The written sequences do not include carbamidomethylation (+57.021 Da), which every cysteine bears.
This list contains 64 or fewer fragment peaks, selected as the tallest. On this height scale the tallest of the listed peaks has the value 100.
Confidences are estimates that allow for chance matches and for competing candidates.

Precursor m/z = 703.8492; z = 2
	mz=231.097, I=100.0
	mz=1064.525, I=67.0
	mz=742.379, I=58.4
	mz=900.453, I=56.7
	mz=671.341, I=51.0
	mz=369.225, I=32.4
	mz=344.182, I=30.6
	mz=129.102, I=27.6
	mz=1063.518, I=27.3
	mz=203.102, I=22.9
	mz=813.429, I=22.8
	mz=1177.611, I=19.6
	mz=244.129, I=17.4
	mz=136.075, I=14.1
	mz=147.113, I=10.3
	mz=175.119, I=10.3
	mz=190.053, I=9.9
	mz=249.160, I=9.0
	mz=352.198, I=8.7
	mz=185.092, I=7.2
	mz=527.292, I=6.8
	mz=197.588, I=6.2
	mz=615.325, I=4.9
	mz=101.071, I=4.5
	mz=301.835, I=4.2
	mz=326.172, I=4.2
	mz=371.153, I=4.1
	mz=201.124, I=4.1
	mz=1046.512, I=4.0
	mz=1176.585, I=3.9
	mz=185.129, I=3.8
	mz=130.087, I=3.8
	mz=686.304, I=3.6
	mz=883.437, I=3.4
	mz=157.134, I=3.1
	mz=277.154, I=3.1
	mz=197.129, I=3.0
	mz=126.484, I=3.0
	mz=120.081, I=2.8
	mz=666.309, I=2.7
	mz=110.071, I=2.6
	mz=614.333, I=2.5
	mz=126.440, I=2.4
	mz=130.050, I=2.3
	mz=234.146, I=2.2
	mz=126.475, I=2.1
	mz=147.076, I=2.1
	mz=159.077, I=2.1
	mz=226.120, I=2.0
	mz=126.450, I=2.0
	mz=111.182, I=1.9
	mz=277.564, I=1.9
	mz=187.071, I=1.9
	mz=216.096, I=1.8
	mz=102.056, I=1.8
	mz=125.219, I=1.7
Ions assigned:
* 175.119 = y1
* 369.225 = y3
* 527.292 = y5
* 614.333 = y6
* 671.341 = y7
* 742.379 = y8
* 813.429 = y9
* 900.453 = y10
* 1063.518 = y11
* 1176.585 = y12
* 231.097 = b2
* 344.182 = b3
* 352.198 = y3-NH3
* 883.437 = y10-NH3
* 326.172 = b3-H2O
* 203.102 = a2
* 159.077 = internal SA
* 216.096 = internal AGS
* 249.160 = internal IY-CO
* 277.154 = internal IY
* 102.056 = E immonium
* 136.075 = Y immonium
Putative peptide: TEIYSAAGSGTPPR (99%)
Mods: none; Calculated mass: 1405.6838 Da; Precursor mass error: +0.1 ppm; Share of listed intensity explained: 66%; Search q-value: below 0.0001; Organism: Sordaria macrospora; Neutral mass: 1405.684 Da

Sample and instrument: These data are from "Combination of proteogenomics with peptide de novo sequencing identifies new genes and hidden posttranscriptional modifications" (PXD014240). Sample organism: Sordaria macrospora. Sample conditions: strain: R19027 (wild type); genotype: wild type; genome: PRJNA391581; material: mycelium; time: 7 days; medium: BMM liquid medium; method: trypsin digestion, pH 8. Proteins were digested with trypsin.